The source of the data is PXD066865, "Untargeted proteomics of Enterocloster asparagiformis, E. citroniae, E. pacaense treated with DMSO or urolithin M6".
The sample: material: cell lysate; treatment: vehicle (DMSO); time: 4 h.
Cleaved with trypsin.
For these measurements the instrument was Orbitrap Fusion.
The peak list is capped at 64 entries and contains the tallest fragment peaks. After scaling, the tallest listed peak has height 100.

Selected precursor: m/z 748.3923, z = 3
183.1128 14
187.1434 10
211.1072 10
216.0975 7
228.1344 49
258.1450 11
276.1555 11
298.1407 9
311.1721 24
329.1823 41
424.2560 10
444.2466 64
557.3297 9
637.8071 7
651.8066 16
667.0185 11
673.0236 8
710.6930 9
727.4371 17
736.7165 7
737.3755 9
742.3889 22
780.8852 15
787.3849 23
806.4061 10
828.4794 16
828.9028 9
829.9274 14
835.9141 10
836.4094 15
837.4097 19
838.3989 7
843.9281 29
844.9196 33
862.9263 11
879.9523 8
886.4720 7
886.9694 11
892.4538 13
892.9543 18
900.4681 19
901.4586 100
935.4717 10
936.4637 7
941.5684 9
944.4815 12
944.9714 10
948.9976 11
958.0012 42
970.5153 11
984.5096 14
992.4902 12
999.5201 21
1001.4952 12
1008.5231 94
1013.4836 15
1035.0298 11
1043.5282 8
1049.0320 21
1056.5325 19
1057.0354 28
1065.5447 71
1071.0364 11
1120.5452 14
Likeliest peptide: INTILQSAFFELTGIIPAEK + a calcium ion in place of two protons (+37.947 Da) (site open), highly likely
Measured neutral mass: 2242.155 Da
Peak labels: 276.1555 -> y2, 444.2466 -> y4, 557.3297 -> y5, 727.4371 -> y7, 828.4794 -> y8, 941.5684 -> y9, 737.3755 -> y13^2, 780.8852 -> y14^2, 844.9196 -> y15^2, 901.4586 -> y16^2, 958.0012 -> y17^2, 1008.5231 -> y18^2, 1065.5447 -> y19^2, 228.1344 -> b2, 329.1823 -> b3, 258.1450 -> y2-H2O, 835.9141 -> y15-H2O^2, 836.4094 -> y15-NH3^2, 892.4538 -> y16-H2O^2, 948.9976 -> y17-H2O^2, 999.5201 -> y18-H2O^2, 1056.5325 -> y19-H2O^2, 1057.0354 -> y19-NH3^2, 211.1072 -> b2-NH3, 311.1721 -> b3-H2O, 424.2560 -> b4-H2O, 742.3889 -> precursor-H2O^3, 216.0975 -> int NT, 298.1407 -> int PAE, 892.9543 -> y16-H2O^2 13C